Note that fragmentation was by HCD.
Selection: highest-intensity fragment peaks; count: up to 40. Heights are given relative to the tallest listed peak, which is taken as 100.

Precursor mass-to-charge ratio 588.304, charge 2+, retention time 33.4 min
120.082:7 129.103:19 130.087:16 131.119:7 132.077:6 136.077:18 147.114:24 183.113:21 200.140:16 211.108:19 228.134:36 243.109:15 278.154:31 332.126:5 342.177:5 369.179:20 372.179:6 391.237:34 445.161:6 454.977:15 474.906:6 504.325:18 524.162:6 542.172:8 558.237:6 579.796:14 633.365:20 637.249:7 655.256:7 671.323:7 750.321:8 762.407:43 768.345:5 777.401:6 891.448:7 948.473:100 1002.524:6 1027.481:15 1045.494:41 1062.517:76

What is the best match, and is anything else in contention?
{"INGEEEILMK": "secure"}

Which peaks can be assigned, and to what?
129.103 is y1-H2O | 130.087 is y1-NH3 | 147.114 is y1 | 200.140 is a2 | 211.108 is b2-NH3 | 228.134 is b2 | 278.154 is y2 | 372.179 is internal EEI | 391.237 is y3 | 445.161 is internal GEEE | 504.325 is y4 | 579.796 is precursor-NH3++ | 633.365 is y5 | 655.256 is b6-NH3 | 762.407 is y6 | 768.345 is b7-NH3 | 891.448 is y7 | 948.473 is y8 | 1045.494 is y9-NH3 | 1062.517 is y9

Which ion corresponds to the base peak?
mz=948.473; ion=y8; description=the last 8 residues (GEEEILMK), charge 1+